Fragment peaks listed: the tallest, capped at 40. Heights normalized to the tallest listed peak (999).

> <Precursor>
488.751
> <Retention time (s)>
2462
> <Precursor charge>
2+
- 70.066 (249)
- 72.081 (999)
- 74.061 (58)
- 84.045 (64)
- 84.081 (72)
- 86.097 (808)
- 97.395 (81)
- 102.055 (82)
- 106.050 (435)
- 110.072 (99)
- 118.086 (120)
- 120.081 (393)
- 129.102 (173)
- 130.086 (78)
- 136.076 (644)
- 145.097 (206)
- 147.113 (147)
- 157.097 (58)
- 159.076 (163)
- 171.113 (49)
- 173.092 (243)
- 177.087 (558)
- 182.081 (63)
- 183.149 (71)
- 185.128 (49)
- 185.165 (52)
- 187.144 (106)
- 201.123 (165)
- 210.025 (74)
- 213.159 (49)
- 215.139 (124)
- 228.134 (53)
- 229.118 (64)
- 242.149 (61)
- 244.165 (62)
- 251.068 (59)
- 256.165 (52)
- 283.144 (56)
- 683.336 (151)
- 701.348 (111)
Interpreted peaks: 72.081: immonium V, 74.061: a1, 86.097: immonium L/I, 106.050: y1, 129.102: internal-GV-CO, 145.097: a2, 157.097: internal-GV, 159.076: y2-H2O, 171.113: internal-VA, 173.092: b2, 177.087: y2, 185.128: internal-AI, 187.144: internal-IT-CO, 215.139: internal-IT, 228.134: internal-AGV, 683.336: b8-H2O, 701.348: b8
Peptide: TAITDAAGVAS
Match confidence: favoured
Observed mass: 975.487 Da

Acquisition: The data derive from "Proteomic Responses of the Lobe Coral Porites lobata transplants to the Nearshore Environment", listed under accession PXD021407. Sampled organism(s): Porites lobata. Proteolysis was carried out with trypsin. For these measurements the instrument was Q Exactive and fragmentation was done by HCD.